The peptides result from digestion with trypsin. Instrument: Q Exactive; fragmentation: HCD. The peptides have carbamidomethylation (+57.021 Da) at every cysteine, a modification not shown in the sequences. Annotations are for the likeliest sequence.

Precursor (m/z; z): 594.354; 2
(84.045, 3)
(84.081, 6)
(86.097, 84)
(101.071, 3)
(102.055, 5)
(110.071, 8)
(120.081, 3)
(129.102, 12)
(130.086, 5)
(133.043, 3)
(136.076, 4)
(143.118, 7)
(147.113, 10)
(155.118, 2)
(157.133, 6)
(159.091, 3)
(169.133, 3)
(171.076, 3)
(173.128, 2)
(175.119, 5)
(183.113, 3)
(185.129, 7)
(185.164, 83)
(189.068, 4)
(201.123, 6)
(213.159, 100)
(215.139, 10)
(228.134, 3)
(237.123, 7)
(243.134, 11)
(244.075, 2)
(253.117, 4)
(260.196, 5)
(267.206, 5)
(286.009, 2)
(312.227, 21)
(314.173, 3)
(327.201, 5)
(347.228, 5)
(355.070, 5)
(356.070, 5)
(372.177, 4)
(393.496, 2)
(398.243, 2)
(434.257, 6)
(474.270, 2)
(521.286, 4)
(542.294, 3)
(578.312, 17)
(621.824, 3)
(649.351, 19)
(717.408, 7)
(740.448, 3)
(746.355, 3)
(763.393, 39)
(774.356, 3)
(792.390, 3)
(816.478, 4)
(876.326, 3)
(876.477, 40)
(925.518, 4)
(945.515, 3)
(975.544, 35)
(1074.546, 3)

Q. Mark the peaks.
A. 84.081: immonium K-17, 86.097: immonium L/I, 129.102: y1-18, 130.086: y1-17, 147.113: y1, 173.128: int(SL-28), 183.113: int(SL-18), 185.164: a2, 201.123: int(SL), 213.159: b2, 228.134: int(IN), 260.196: y2, 312.227: b3, 327.201: int(VIN), 347.228: y3, 434.257: y4, 521.286: y5, 578.312: y6, 649.351: y7, 763.393: y8, 876.477: y9, 975.544: y10

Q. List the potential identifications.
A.
1. VLVINAGSSSLK (0.99)

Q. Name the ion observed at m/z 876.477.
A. m/z 876.477 is assigned as y9, that is, the last 9 residues (INAGSSSLK), charge 1+.

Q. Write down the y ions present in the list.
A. y1, y2, y3, y4, y5, y6, y7, y8, y9 and y10.

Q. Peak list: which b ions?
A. b2 and b3.

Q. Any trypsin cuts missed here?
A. None.